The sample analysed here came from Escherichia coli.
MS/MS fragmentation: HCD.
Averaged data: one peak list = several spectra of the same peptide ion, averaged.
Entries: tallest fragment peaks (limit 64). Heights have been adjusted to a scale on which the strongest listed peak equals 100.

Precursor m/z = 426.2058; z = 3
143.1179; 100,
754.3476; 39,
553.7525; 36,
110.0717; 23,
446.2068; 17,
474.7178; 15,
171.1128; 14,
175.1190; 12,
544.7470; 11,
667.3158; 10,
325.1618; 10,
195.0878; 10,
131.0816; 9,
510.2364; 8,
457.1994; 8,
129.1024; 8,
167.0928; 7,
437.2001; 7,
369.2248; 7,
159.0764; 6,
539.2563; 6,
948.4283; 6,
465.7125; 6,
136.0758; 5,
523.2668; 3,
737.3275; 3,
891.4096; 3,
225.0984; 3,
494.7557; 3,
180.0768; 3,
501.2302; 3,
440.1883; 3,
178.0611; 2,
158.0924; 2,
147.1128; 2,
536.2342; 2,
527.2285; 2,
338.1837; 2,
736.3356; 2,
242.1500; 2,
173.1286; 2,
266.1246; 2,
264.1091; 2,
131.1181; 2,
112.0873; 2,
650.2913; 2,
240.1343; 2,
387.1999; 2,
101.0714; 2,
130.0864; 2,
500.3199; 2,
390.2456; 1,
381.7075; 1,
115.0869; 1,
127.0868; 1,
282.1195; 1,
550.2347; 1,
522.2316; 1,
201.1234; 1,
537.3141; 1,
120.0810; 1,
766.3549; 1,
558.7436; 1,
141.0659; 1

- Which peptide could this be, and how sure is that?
  GISAGHSQNSYR
How sure: 99%
Other possibilities: none found

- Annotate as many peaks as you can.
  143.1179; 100 a2,
754.3476; 39 y6,
553.7525; 36 y10^2+,
110.0717; 23 imm H,
446.2068; 17 y7^2+,
474.7178; 15 y8^2+,
171.1128; 14 b2,
175.1190; 12 y1,
544.7470; 11 y10-H2O^2+,
667.3158; 10 y5,
325.1618; 10 none,
195.0878; 10 int(GH),
131.0816; 9 int(SA-CO),
510.2364; 8 y9^2+,
457.1994; 8 none,
129.1024; 8 none,
167.0928; 7 int(GH-CO),
437.2001; 7 y7-H2O^2+,
369.2248; 7 none,
159.0764; 6 int(SA),
539.2563; 6 y4,
948.4283; 6 y8,
465.7125; 6 y8-H2O^2+,
136.0758; 5 imm Y,
523.2668; 3 b6,
737.3275; 3 y6-NH3,
891.4096; 3 y7,
225.0984; 3 int(HS),
494.7557; 3 none,
180.0768; 3 none,
501.2302; 3 y9-H2O^2+,
440.1883; 3 none,
178.0611; 2 none,
158.0924; 2 y1-NH3,
147.1128; 2 none,
536.2342; 2 none,
527.2285; 2 none,
338.1837; 2 y2,
736.3356; 2 y6-H2O,
242.1500; 2 none,
173.1286; 2 int(IS-CO),
266.1246; 2 int(AGH),
264.1091; 2 int(GHS-H2O),
131.1181; 2 none,
112.0873; 2 imm R-NH3,
650.2913; 2 y5-NH3,
240.1343; 2 b3-H2O,
387.1999; 2 none,
101.0714; 2 imm Q,
130.0864; 2 none,
500.3199; 2 none,
390.2456; 1 none,
381.7075; 1 none,
115.0869; 1 none,
127.0868; 1 none,
282.1195; 1 int(GHS),
550.2347; 1 none,
522.2316; 1 y4-NH3,
201.1234; 1 int(IS),
537.3141; 1 none,
120.0810; 1 none,
766.3549; 1 none,
558.7436; 1 none,
141.0659; 1 int(SA-H2O)

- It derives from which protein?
  Iron-sulfur cluster assembly protein SufB (sufB, P77522), residues 376 to 387.

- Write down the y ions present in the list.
  y1, y2, y4, y5, y6, y7, y8, y9 and y10.